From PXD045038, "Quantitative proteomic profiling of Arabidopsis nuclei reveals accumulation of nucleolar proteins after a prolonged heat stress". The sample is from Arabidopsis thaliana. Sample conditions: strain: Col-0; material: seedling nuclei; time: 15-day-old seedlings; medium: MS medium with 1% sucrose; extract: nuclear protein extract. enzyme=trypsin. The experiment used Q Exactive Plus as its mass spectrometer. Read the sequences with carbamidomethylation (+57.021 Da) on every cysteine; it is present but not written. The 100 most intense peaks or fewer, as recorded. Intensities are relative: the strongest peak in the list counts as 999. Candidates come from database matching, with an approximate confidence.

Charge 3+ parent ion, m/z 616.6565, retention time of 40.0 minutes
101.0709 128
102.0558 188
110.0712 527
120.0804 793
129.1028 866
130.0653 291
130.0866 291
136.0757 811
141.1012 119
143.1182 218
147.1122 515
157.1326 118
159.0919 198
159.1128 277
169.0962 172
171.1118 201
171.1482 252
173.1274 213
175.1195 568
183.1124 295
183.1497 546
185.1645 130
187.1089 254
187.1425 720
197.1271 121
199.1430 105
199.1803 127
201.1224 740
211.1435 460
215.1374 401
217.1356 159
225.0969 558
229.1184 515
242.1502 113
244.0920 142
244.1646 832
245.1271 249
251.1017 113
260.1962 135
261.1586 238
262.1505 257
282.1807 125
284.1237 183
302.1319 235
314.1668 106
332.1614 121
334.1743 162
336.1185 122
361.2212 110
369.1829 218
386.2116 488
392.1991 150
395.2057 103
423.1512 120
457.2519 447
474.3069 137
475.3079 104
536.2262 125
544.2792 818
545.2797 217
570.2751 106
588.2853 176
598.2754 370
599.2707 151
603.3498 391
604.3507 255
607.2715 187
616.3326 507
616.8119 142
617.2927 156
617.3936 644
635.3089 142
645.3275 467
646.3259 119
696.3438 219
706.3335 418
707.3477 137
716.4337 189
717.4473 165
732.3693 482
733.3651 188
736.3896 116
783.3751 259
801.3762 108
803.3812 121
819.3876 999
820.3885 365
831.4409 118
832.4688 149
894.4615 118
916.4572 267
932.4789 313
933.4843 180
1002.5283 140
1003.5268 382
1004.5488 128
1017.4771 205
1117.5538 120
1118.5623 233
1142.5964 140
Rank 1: VSDYGLAPIISSTSAPNR, probability 99%
Modified residues: none
Chemical formula: C80H130N22O28
Calculated mass: 1846.9425 Da
Precursor mass error: +2.8 ppm
Bond coverage: 13 of 17
Source protein: Probable inactive receptor kinase At3g02880 (At3g02880, Q9M8T0)
Residues: 486-503
Protein's organism: Arabidopsis thaliana
Neutral mass: 1846.948 Da
Residues the ladder does not order: V1-S2, Y4-L6, P16-N17
Explained peaks: 175.1195 y1+ | 386.2116 y3+ | 457.2519 y4+ | 544.2792 y5+ | 645.3275 y6+ | 732.3693 y7+ | 819.3876 y8+ | 932.4789 y9+ | 1142.5964 y11+ | 831.4409 y16++ | 187.1089 b2+ | 302.1319 b3+ | 635.3089 b6+ | 706.3335 b7+ | 803.3812 b8+ | 916.4572 b9+ | 369.1829 y3-NH3+ | 314.1668 y6-H2O++ | 801.3762 y8-H2O+ | 169.0962 b2-H2O+ | 284.1237 b3-H2O+ | 159.1128 a2+ | 242.1502 int. GLA | 282.1807 int. LAP | 334.1743 int. YGL | 336.1185 int. DYG | 423.1512 int. SDYG | 136.0757 immonium Y | 545.2797 y5+ iso1 | 646.3259 y6+ iso1 | 820.3885 y8+ iso1 | 933.4843 y9+ iso1